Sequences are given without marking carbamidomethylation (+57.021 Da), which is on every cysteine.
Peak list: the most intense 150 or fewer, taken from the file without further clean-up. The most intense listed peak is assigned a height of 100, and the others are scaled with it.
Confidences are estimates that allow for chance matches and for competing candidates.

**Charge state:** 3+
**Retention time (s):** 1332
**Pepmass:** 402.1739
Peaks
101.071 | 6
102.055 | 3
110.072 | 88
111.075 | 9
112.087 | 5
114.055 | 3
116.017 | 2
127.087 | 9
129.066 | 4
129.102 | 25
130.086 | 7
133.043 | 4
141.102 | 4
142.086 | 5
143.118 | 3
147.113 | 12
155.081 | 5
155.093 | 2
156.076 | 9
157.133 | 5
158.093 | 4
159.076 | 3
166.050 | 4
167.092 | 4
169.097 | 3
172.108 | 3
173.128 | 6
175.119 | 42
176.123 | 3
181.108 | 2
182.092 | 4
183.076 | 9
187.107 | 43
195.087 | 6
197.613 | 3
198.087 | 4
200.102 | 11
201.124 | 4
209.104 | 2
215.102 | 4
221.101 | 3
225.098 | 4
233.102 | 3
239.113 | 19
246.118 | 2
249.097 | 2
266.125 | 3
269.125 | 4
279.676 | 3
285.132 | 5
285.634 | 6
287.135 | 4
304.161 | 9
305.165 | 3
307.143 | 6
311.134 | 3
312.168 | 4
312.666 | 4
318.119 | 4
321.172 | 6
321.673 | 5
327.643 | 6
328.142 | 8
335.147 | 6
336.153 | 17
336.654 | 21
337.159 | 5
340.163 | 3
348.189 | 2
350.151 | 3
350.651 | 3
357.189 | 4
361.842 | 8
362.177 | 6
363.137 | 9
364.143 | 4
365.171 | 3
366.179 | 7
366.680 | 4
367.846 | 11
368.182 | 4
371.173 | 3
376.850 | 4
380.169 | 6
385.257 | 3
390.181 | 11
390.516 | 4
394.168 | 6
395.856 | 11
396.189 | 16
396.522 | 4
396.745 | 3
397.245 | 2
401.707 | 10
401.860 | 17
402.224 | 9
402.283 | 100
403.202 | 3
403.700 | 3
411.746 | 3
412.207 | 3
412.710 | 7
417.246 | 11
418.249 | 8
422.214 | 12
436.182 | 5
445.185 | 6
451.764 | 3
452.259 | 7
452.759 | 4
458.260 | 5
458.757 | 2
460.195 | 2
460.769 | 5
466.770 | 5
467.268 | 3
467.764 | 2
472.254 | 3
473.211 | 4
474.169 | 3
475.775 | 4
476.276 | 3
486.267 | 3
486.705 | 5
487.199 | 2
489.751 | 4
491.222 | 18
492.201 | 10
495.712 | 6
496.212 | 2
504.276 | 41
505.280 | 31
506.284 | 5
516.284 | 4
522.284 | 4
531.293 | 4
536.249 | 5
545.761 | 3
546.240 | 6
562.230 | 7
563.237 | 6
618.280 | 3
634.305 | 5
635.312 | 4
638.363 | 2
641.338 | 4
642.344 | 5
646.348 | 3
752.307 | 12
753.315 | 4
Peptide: DVTHTCPSCK (very strong, 99%)
Modified residues: only the fixed ones
Molecular formula: C47H77N15O18S2
Calculated monoisotopic mass: 1203.5012 Da
Cleavages seen: 7 of 9
Source protein: Cell death-inducing p53-target protein 1 (Cdip1, Q9DB75)
Protein positions: 189-198
Protein's organism: Mus musculus
Order taken from the database: D1-V2, T5-C6
Fragment annotation:
110.072 H immonium
187.107 a2
129.102 y1-H2O
491.222 y4
147.113 y1
752.307 y6
111.075 H immonium isotope
130.086 y1-NH3
445.185 y7 2+
394.168 y3
495.712 y8 2+
307.143 y2
486.705 y8-H2O 2+
436.182 y7-H2O 2+
536.249 b5-H2O
473.211 y4-H2O
215.102 b2
133.043 C(cam) immonium
753.315 y6 isotope
340.163 int. THT
246.118 y4 2+
487.199 y8-NH3 2+
496.212 y8 2+ isotope

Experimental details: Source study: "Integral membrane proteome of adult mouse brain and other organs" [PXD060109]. Species sampled: Mus musculus. Sample conditions: genotype: wild type; material: forebrain; extract: integral membrane fraction (carbonate-extracted); time: adult. The digest was prepared with trypsin.